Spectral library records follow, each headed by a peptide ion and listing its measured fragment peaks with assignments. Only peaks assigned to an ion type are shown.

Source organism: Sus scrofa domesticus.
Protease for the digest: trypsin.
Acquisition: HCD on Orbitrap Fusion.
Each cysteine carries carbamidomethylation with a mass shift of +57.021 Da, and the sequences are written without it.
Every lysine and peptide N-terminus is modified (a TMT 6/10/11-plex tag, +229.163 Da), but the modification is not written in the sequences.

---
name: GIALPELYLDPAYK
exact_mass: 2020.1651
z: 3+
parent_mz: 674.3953
mz_values: [102.055,136.075,141.102,169.097,199.107,213.086,227.102,230.170,340.186,354.217,376.275,400.275,471.312,539.338,556.401,584.396,610.375,707.427,782.495,810.490,822.454,895.580,923.574]
intensity_values: [86,590,133,105,98,67,258,475,96,130,734,158,504,488,132,999,286,944,83,932,170,67,352]
ion: ["imm(E)","imm(Y)","int PA-28","int PA","int PE-28","int DP","int PE","intact tag","int LPE","y4^2","y1","b2","b3","y2","a4","b4","y3","y4","a6","b6","y5","a7","b7"]
How sure: 99%

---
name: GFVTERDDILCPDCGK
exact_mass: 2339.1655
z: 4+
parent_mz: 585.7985
mz_values: [120.080,133.043,185.091,213.086,230.169,376.274,403.207,433.297,517.775,533.326,575.289,593.326,631.834,688.373,708.352,768.387,787.396,805.406,1149.572]
intensity_values: [47,192,68,101,455,229,100,283,65,49,999,311,236,254,143,68,56,148,42]
ion: ["imm(F)","imm(C(cam))","int PD-28","int PD","intact tag","y1","y5^2","y2","b7^2","b3","b8^2","y3","b9^2","b10^2","y4","b11^2","y5-18","y5","b8"]
How sure: 99%